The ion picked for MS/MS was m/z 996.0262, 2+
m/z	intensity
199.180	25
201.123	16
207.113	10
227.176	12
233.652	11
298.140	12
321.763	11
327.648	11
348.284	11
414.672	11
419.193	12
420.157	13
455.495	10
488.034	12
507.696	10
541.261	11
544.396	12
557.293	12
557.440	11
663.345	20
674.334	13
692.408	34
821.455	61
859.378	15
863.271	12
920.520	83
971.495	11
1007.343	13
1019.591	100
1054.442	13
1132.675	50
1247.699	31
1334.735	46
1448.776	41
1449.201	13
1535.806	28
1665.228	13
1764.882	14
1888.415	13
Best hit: LLNDSNSDIVVESFGLLR (99%)
Mods: none
Elemental formula: C87H143N23O30
Calculated monoisotopic mass: 1990.0371 Da
Precursor error: +0.4 ppm
Matched intensity: 63%
Bonds covered: 10 of 17
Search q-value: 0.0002
From protein: Synchronized import protein 1 (SYO1, Q07395)
Measured neutral mass: 1990.038 Da
Marked peaks:
692.41  y6
821.46  y7
920.52  y8
1019.59  y9
1132.68  y10
1247.70  y11
1334.74  y12
1448.78  y13
1535.81  y14
1764.88  y16
227.18  b2
859.38  b8
199.18  a2

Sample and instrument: The sample derives from Saccharomyces cerevisiae. Experimental condition: material: affinity pull-down eluate. For digestion, trypsin was used. Instrument: Orbitrap Fusion Lumos. Processing: isotope clusters collapsed and converted to charge 1; other peaks left as measured.